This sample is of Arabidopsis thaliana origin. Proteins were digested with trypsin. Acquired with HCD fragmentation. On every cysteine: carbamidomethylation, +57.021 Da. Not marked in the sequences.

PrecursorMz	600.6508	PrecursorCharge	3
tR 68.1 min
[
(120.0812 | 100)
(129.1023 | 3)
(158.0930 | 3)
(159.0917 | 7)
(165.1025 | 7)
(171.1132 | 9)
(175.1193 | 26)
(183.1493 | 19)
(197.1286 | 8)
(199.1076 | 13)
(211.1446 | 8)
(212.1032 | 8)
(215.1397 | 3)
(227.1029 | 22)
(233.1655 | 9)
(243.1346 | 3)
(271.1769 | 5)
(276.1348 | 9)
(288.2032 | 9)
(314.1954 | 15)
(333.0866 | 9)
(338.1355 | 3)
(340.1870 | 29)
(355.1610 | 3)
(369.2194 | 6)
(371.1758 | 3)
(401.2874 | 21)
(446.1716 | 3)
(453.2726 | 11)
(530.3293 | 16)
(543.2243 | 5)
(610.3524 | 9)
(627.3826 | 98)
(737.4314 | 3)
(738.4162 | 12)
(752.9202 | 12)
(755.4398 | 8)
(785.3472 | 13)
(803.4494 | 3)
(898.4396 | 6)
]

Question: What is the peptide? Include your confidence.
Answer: LN[+0.9840]GCPIELFQPEILR
Match probability: 95%
Runners-up: none found

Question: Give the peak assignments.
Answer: immonium F (120.0812), y_1-17 (158.0930), y_1 (175.1193), internal PI-28 (183.1493), internal PE-28 (199.1076), internal PI (211.1446), internal IE-28 (215.1397), internal PE (227.1029), internal IE (243.1346), y_2-17 (271.1769), internal FQ (276.1348), y_2 (288.2032), y_5(2+) (314.1954), internal N[+0.9840]GC (333.0866), internal PIE (340.1870), internal QPE (355.1610), y_6-18(2+) (369.2194), internal CPI (371.1758), y_3 (401.2874), b_4 (446.1716), internal PIEL (453.2726), y_4 (530.3293), b_5 (543.2243), y_5-17 (610.3524), y_5 (627.3826), y_6-18 (737.4314), y_6-17 (738.4162), y_6 (755.4398), b_7 (785.3472), b_8 (898.4396)